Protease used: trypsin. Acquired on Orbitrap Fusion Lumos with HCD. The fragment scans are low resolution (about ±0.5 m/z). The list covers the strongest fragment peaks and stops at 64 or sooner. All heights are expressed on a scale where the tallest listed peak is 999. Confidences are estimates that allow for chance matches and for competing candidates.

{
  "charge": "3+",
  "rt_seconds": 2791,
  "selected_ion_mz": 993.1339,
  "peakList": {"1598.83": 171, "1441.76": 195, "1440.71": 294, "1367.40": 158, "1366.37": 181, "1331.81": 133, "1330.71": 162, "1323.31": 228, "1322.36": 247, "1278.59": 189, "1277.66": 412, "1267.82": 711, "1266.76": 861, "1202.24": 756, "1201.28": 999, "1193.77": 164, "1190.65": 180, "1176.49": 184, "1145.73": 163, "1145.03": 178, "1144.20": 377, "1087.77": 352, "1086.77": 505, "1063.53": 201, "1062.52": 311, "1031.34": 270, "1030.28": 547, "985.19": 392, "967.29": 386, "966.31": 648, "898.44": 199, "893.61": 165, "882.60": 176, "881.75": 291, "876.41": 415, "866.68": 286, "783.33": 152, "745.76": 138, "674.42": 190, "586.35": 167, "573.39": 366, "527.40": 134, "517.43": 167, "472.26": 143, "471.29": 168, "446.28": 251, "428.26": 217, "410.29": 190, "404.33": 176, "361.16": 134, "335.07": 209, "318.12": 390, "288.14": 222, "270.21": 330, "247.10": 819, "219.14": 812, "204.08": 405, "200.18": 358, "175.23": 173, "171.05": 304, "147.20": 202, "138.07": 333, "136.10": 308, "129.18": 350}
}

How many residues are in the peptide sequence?
Residue count: 25.

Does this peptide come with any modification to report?
None.

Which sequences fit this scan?
- DMAQMNDLQAQIEESNKEKQELQEK, firm, 99%

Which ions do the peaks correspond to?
{"y1-18": 129.18, "y1": 147.20, "a2": 219.14, "b2": 247.10, "b3": 318.12, "y3": 404.33, "b4-18": 428.26, "b4": 446.28, "y4": 517.43, "y12^2": 745.76, "y14^2": 866.68, "y16^2": 966.31, "y17^2": 1030.28, "y18^2": 1086.77, "y19^2": 1144.20, "y20^2": 1201.28, "y21^2": 1266.76, "y22^2": 1330.71, "y23^2": 1366.37}